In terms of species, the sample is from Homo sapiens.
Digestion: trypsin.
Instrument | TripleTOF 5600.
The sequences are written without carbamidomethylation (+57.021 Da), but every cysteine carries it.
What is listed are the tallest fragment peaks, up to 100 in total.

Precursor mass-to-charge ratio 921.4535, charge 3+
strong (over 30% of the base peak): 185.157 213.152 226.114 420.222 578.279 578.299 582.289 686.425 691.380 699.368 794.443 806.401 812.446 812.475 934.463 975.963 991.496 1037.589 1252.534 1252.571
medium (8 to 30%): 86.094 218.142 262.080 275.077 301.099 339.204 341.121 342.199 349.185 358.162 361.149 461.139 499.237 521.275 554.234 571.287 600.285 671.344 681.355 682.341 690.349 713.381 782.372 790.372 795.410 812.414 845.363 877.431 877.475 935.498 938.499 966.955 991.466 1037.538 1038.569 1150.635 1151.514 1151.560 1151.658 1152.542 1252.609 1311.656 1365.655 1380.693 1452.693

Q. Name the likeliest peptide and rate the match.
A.
1. VLEDNKLPGAICSLTCGGADIGTAMAK - high

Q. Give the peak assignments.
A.
| m/z | ion |
|---|---|
| 349.185 | y3 +MAK |
| 420.222 | y4 +A |
| 521.275 | y5 +T |
| 578.299 | y6 +G |
| 691.380 | y7 +I |
| 806.401 | y8 +D |
| 877.431 | y9 +A |
| 934.463 | y10 +G |
| 991.496 | y11 +G |
| 1151.514 | y12 +C |
| 1252.571 | y13 +T |
| 1365.655 | y14 +L |
| 1452.693 | y15 +S |
| 975.963 | y20++ |
| 342.199 | b3 +VLE |
| 699.368 | b6 +DNK |
| 812.446 | b7 +L |
| 1150.635 | b11 |
| 966.955 | y20-H2O++ |
| 681.355 | b6-H2O |
| 682.341 | b6-NH3 |
| 794.443 | b7-H2O |
| 795.410 | b7-NH3 |
| 1380.693 | b13-NH3 |
| 690.349 | b13-H2O++ |
| 339.204 | internal LPGA |
| 358.162 | internal LED |
| 86.094 | imm. L/I |

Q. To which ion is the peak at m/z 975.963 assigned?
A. m/z 975.963 is assigned as y20++, that is, the last 20 residues (PGAICSLTCGGADIGTAMAK), charge 2+.

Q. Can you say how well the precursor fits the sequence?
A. Compared with the calculated m/z (921.4556), the error amounts to -2.2 ppm.